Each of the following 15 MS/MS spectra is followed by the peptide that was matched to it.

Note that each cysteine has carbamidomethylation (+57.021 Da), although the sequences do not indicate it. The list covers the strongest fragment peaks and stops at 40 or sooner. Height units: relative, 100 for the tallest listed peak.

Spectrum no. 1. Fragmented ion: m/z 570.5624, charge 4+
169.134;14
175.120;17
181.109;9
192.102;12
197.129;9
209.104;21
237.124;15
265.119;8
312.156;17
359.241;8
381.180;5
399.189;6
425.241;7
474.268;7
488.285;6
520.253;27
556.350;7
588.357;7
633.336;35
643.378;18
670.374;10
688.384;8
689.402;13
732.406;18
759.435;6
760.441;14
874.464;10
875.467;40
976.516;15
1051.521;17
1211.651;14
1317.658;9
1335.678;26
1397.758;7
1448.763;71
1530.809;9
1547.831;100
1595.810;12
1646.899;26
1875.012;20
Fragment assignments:
| m/z | ion |
|---|---|
| 175.120 | y1 |
| 488.285 | y4 |
| 1051.521 | y9 |
| 1335.678 | y11 |
| 1448.763 | y12 |
| 1547.831 | y13 |
| 1646.899 | y14 |
| 1875.012 | y16 |
| 209.104 | b2 |
| 520.253 | b5 |
| 633.336 | b6 |
| 732.406 | b7 |
| 1317.658 | y11-H2O |
| 1530.809 | y13-NH3 |
| 181.109 | a2 |
| 169.134 | internal-PV-CO |
| 197.129 | internal-PV |
| 312.156 | internal-PVD |
| 425.241 | internal-PVDL |
Interpretation: HAPVDLVVLQRPHEAELAER - 99%
Species: Streptomyces rimosus

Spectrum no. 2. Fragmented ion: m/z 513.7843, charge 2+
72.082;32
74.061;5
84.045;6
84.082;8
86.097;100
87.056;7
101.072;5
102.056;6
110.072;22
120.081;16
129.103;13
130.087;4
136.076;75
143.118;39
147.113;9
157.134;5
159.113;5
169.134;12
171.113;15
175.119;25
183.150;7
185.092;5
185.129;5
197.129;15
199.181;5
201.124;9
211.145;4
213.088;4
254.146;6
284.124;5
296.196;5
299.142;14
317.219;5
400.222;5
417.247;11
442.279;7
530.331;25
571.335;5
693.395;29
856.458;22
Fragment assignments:
| m/z | ion |
|---|---|
| 175.119 | y1 |
| 417.247 | y3 |
| 530.331 | y4 |
| 693.395 | y5 |
| 856.458 | y6 |
| 171.113 | b2 |
| 400.222 | y3-NH3 |
| 143.118 | a2 |
| 84.045 | imm(E-H2O) |
| 86.097 | imm(L/I) |
| 102.056 | imm(E) |
| 136.076 | imm(Y) |
Interpretation: GLYYLLER - 99%
Species: Streptomyces rimosus

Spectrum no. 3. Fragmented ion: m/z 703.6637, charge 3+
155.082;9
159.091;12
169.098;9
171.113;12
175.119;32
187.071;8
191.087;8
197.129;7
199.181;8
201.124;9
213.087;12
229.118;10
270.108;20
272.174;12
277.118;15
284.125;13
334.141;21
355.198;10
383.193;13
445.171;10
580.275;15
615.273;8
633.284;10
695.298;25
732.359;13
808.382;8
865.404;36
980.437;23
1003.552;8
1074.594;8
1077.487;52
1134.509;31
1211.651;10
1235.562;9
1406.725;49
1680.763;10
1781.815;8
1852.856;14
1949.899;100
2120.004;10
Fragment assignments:
| m/z | ion |
|---|---|
| 175.119 | y1 |
| 580.275 | y4 |
| 695.298 | y5 |
| 808.382 | y6 |
| 865.404 | y7 |
| 980.437 | y8 |
| 1077.487 | y9 |
| 1134.509 | y10 |
| 1235.562 | y11 |
| 187.071 | b2 |
| 334.141 | b3 |
| 633.284 | b6 |
| 732.359 | b7 |
| 445.171 | b4-H2O |
| 615.273 | b6-H2O |
| 155.082 | internal-GP |
| 171.113 | internal-VA |
| 201.124 | internal-EV-CO |
| 213.087 | internal-PD |
| 229.118 | internal-EV |
| 270.108 | internal-GPD |
| 277.118 | internal-FE |
| 383.193 | internal-PDGL |
Interpretation: EGFEVAVAATGPDGLDEFER - 99%
Species: Streptomyces rimosus

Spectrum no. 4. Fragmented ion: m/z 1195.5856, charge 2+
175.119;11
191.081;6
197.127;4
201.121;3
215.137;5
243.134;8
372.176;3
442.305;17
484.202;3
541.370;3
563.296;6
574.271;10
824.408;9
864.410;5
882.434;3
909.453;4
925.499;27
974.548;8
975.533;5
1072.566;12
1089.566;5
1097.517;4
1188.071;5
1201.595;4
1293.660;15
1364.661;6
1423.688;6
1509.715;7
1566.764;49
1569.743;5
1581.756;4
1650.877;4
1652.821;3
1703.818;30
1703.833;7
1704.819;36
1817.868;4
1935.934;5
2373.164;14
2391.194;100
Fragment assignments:
| m/z | ion |
|---|---|
| 175.119 | y1 |
| 563.296 | y5 |
| 974.548 | y9 |
| 1089.566 | y10 |
| 1293.660 | y12 |
| 1509.715 | y14 |
| 1566.764 | y15 |
| 1703.818 | y16 |
| 574.271 | b5 |
| 824.408 | b7 |
| 1097.517 | b10 |
| 1072.566 | y10-NH3 |
| 372.176 | internal-LEE |
| 1704.819 | y16+i |
Interpretation: TTLEEIHGSEGFDLANLSVAMR - 90%
Species: Streptomyces rimosus

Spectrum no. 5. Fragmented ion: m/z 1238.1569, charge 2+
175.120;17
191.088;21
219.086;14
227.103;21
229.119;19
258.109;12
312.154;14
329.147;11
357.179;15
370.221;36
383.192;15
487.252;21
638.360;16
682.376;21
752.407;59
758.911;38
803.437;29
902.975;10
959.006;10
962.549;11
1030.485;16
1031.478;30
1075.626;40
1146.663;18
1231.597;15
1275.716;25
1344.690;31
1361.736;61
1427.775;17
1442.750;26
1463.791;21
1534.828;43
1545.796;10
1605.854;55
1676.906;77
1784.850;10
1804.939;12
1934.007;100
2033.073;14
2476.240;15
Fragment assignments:
| m/z | ion |
|---|---|
| 370.221 | b3 |
| 752.407 | b7 |
| 962.549 | b9 |
| 1075.626 | b10 |
| 1146.663 | b11 |
| 1275.716 | b12 |
| 638.360 | b12^2 |
| 1463.791 | b14 |
| 1534.828 | b15 |
| 1605.854 | b16 |
| 803.437 | b16^2 |
| 1676.906 | b17 |
| 902.975 | b18^2 |
| 1934.007 | b19 |
| 2033.073 | b20 |
| 227.103 | y2-H2O |
| 758.911 | b15-H2O^2 |
| 229.119 | internal-EV |
| 258.109 | internal-QE |
| 312.154 | internal-PVD |
| 329.147 | internal-AQE |
| 357.179 | internal-QEV |
| 383.192 | internal-PVDA |
Interpretation: RNVPVDAPLLAESTAAAQEVVVEP - 99%
Species: Streptomyces rimosus

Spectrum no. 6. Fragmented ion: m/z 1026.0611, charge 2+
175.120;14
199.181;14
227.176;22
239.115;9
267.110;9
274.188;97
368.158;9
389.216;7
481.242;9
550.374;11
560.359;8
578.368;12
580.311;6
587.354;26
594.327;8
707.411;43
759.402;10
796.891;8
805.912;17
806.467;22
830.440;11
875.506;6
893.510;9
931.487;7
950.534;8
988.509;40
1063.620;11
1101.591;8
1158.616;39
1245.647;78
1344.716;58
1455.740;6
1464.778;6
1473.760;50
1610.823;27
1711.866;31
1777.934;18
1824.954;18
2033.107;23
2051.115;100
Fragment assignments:
| m/z | ion |
|---|---|
| 175.120 | y1 |
| 274.188 | y2 |
| 389.216 | y3 |
| 587.354 | y5 |
| 759.402 | y7 |
| 830.440 | y8 |
| 931.487 | y9 |
| 988.509 | y10 |
| 1101.591 | y11 |
| 1158.616 | y12 |
| 1245.647 | y13 |
| 1344.716 | y14 |
| 1473.760 | y15 |
| 1610.823 | y16 |
| 805.912 | y16^2 |
| 1711.866 | y17 |
| 1824.954 | y18 |
| 227.176 | b2 |
| 578.368 | b5 |
| 707.411 | b6 |
| 893.510 | b8 |
| 950.534 | b9 |
| 1063.620 | b10 |
| 1464.778 | b15 |
| 1777.934 | b18 |
| 1455.740 | y15-H2O |
| 560.359 | b5-H2O |
| 875.506 | b8-H2O |
| 199.181 | a2 |
| 550.374 | a5 |
| 2051.115 | parent |
| 239.115 | internal-TH |
| 267.110 | internal-HE |
| 368.158 | internal-THE |
| 481.242 | internal-LTHE |
Interpretation: IILTHEVSGLGTAGDVVDVR - 99%
Species: Streptomyces rimosus

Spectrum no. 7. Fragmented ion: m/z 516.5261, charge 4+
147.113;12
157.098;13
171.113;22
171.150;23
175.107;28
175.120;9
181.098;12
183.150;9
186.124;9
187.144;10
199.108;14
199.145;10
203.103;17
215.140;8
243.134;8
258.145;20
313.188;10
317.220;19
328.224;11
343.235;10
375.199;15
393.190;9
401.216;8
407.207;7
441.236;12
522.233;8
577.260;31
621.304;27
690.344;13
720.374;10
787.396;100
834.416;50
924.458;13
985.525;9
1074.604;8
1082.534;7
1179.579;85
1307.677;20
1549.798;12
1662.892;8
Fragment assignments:
| m/z | ion |
|---|---|
| 175.120 | y1 |
| 375.199 | y3 |
| 577.260 | y5 |
| 690.344 | y6 |
| 787.396 | y7 |
| 924.458 | y8 |
| 1082.534 | y10 |
| 1179.579 | y11 |
| 1307.677 | y12 |
| 1549.798 | y14 |
| 1662.892 | y15 |
| 203.103 | b2 |
| 175.107 | a2 |
| 171.113 | internal-TP-CO |
| 181.098 | internal-TP-H2O |
| 187.144 | internal-TI-CO |
| 199.108 | internal-TP |
| 215.140 | internal-TI |
| 243.134 | internal-IE |
| 313.188 | internal-KPS |
| 393.190 | internal-PSAH |
| 441.236 | internal-PTIE |
Interpretation: TTPTIELKPSAHPLSDAER - 99%
Species: Streptomyces rimosus

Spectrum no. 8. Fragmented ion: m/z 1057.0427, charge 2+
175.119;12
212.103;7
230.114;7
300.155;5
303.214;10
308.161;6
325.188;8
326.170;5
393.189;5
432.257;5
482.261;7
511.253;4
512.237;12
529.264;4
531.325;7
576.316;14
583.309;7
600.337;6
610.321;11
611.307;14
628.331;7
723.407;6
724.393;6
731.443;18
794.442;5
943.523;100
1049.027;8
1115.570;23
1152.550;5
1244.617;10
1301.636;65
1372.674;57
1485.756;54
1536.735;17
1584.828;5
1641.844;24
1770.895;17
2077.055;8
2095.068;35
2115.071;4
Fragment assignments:
| m/z | ion |
|---|---|
| 175.119 | y1 |
| 303.214 | y2 |
| 432.257 | y3 |
| 531.325 | y4 |
| 731.443 | y6 |
| 943.523 | y8 |
| 1115.570 | y10 |
| 1244.617 | y11 |
| 1301.636 | y12 |
| 1372.674 | y13 |
| 1485.756 | y14 |
| 1584.828 | y15 |
| 1641.844 | y16 |
| 1770.895 | y17 |
| 230.114 | b2 |
| 529.264 | b5 |
| 628.331 | b6 |
| 212.103 | b2-H2O |
| 325.188 | b3-H2O |
| 326.170 | b3-NH3 |
| 511.253 | b5-H2O |
| 512.237 | b5-NH3 |
| 610.321 | b6-H2O |
| 611.307 | b6-NH3 |
| 723.407 | b7-H2O |
| 724.393 | b7-NH3 |
| 794.442 | b8-H2O |
| 1152.550 | b12-H2O |
| 600.337 | a6 |
| 300.155 | internal-IEG |
Interpretation: QTIEGVLAGEGDPDTVVEKR - 99%
Species: Streptomyces rimosus

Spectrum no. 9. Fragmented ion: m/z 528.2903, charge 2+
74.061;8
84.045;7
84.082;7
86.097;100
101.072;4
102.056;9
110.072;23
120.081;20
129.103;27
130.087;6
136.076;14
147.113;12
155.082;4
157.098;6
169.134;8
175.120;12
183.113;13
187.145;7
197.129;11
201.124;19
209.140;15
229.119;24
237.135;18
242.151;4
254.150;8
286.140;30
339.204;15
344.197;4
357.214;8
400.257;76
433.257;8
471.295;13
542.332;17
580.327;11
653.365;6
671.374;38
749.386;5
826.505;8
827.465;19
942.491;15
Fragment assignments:
| m/z | ion |
|---|---|
| 147.113 | y1 |
| 400.257 | y4 |
| 471.295 | y5 |
| 542.332 | y6 |
| 671.374 | y7 |
| 827.465 | y9 |
| 942.491 | y10 |
| 229.119 | b2 |
| 286.140 | b3 |
| 129.103 | y1-H2O |
| 130.087 | y1-NH3 |
| 653.365 | y7-H2O |
| 201.124 | a2 |
| 155.082 | internal-PG |
| 157.098 | internal-GV |
| 254.150 | internal-PGV |
| 84.045 | imm(E-H2O) |
| 84.082 | imm(K-NH3) |
| 86.097 | imm(L/I) |
| 102.056 | imm(E) |
Interpretation: LDGVEAAPGVK - 99%
Species: Streptomyces rimosus

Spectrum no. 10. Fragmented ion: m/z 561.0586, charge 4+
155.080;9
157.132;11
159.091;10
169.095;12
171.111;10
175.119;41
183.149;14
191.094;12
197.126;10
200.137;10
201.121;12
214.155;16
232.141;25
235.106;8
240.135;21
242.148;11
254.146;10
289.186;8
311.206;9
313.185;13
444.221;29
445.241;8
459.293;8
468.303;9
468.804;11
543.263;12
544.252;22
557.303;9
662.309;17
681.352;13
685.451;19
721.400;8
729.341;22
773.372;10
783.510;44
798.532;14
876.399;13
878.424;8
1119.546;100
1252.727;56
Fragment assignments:
| m/z | ion |
|---|---|
| 289.186 | y3 |
| 459.293 | y5 |
| 685.451 | y7 |
| 798.532 | y8 |
| 468.303 | y9^2 |
| 1252.727 | y12 |
| 681.352 | y19^3 |
| 200.137 | b2 |
| 729.341 | b7 |
| 876.399 | b8 |
| 201.121 | y2-NH3 |
| 242.148 | internal-GIA |
| 313.185 | internal-GIAA |
| 468.804 | y9^2+i |
Interpretation: AKELGDDFISTEHLLIGIAAK - 90%
Species: Streptomyces rimosus

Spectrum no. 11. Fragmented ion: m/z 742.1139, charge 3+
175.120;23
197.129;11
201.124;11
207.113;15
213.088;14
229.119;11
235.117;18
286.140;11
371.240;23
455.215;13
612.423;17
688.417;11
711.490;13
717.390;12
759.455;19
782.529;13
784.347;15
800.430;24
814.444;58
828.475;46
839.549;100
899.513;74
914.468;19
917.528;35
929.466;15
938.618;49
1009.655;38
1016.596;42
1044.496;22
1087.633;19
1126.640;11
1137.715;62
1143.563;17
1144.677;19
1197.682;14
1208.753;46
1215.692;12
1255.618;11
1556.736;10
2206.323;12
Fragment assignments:
| m/z | ion |
|---|---|
| 175.120 | y1 |
| 371.240 | y3 |
| 612.423 | y5 |
| 711.490 | y6 |
| 782.529 | y7 |
| 839.549 | y8 |
| 938.618 | y9 |
| 1009.655 | y10 |
| 1137.715 | y12 |
| 1208.753 | y13 |
| 235.117 | b2 |
| 688.417 | b7 |
| 759.455 | b8 |
| 917.528 | b10 |
| 1016.596 | b11 |
| 1087.633 | b12 |
| 1215.692 | b14 |
| 828.475 | b9-H2O |
| 899.513 | b10-H2O |
| 1126.640 | b13-H2O |
| 1197.682 | b14-H2O |
| 197.129 | internal-PV |
Interpretation: HPVLVAAASAVAGAAVGAVLKPVR - 99%
Species: Streptomyces rimosus

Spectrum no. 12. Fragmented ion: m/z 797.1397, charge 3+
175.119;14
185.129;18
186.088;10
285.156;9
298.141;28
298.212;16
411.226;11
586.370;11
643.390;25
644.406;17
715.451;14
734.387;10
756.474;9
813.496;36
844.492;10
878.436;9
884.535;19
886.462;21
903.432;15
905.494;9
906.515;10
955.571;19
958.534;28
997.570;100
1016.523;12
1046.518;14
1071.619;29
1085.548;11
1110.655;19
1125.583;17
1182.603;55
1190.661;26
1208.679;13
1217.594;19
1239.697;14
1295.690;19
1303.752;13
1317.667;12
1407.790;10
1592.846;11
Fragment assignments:
| m/z | ion |
|---|---|
| 175.119 | y1 |
| 586.370 | y6 |
| 643.390 | y7 |
| 756.474 | y8 |
| 813.496 | y9 |
| 884.535 | y10 |
| 955.571 | y11 |
| 186.088 | b2 |
| 285.156 | b3 |
| 1208.679 | b13 |
| 1190.661 | b13-H2O |
| 1303.752 | b14-H2O |
| 298.212 | internal-LLA |
Interpretation: NAVGALRPAGTLSLLAAGLGGAVLAR - 90%
Species: Streptomyces rimosus

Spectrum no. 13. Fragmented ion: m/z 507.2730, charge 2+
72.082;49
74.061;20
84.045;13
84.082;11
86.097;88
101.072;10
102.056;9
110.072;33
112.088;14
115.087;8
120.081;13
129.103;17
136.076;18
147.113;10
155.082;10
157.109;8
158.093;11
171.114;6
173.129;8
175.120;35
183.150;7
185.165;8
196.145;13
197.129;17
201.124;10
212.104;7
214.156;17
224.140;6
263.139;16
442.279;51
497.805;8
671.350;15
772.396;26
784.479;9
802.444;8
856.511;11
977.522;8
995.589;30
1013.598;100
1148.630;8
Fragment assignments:
| m/z | ion |
|---|---|
| 175.120 | y1 |
| 442.279 | y4 |
| 671.350 | y7 |
| 772.396 | y8 |
| 157.109 | y1-H2O |
| 158.093 | y1-NH3 |
| 224.140 | b2-H2O |
| 101.072 | a1 |
| 214.156 | a2 |
| 74.061 | imm(T) |
| 84.045 | imm(Q-NH3) |
| 86.097 | imm(L/I) |
| 112.088 | imm(R-NH3) |
Interpretation: QLTGGDPLGR - 90%
Species: Streptomyces rimosus

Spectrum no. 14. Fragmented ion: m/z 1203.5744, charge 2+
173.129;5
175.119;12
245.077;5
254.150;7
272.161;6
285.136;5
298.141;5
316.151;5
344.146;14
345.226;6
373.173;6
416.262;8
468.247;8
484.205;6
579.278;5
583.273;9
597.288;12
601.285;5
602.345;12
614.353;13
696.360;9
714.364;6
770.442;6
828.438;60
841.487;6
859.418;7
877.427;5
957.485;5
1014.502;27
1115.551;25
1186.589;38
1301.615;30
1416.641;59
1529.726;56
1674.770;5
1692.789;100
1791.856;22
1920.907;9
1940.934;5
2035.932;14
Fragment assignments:
| m/z | ion |
|---|---|
| 175.119 | y1 |
| 345.226 | y3 |
| 416.262 | y4 |
| 602.345 | y5 |
| 828.438 | y7 |
| 957.485 | y8 |
| 1014.502 | y9 |
| 1115.551 | y10 |
| 1186.589 | y11 |
| 1301.615 | y12 |
| 1416.641 | y13 |
| 1529.726 | y14 |
| 1692.789 | y15 |
| 1791.856 | y16 |
| 1920.907 | y17 |
| 2035.932 | y18 |
| 272.161 | b3 |
| 714.364 | b7 |
| 877.427 | b8 |
| 1674.770 | y15-H2O |
| 254.150 | b3-H2O |
| 468.247 | b5-H2O |
| 597.288 | b6-H2O |
| 696.360 | b7-H2O |
| 859.418 | b8-H2O |
| 245.077 | internal-DE |
| 298.141 | internal-TVD-H2O |
| 316.151 | internal-TVD |
| 344.146 | internal-VDE |
| 373.173 | internal-GTVD |
Interpretation: IGTVDEVYLDDATGEPEWAAVR - 99%
Species: Streptomyces rimosus

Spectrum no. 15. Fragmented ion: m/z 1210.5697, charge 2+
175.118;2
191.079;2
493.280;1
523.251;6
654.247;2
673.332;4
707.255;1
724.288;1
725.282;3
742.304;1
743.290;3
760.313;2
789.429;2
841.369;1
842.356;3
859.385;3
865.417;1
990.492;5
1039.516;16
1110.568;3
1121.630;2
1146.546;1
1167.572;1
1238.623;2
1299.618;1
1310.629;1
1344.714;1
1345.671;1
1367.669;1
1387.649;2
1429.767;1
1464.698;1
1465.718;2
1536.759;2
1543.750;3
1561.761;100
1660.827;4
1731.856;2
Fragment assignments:
| m/z | ion |
|---|---|
| 175.118 | y1 |
| 673.332 | y6 |
| 1039.516 | y10 |
| 1167.572 | y11 |
| 1238.623 | y12 |
| 1367.669 | y13 |
| 1464.698 | y14 |
| 1561.761 | y15 |
| 1660.827 | y16 |
| 1731.856 | y17 |
| 760.313 | b8 |
| 859.385 | b9 |
| 1543.750 | y15-H2O |
| 742.304 | b8-H2O |
| 743.290 | b8-NH3 |
| 841.369 | b9-H2O |
| 842.356 | b9-NH3 |
| 523.251 | internal-PPEAQ |
Interpretation: STENEGAAVPPEAQPPTAPQASDR - 90%
Species: Streptomyces rimosus

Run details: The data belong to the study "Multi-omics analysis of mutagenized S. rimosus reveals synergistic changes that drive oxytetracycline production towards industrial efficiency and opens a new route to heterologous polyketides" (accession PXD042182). The sample was taken from Streptomyces rimosus subsp. rimosus. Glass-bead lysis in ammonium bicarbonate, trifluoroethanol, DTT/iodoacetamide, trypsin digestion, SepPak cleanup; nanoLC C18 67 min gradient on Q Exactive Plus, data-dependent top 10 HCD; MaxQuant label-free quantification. Protease used: trypsin. Processing: isotope clusters collapsed and converted to charge 1; other peaks left as measured.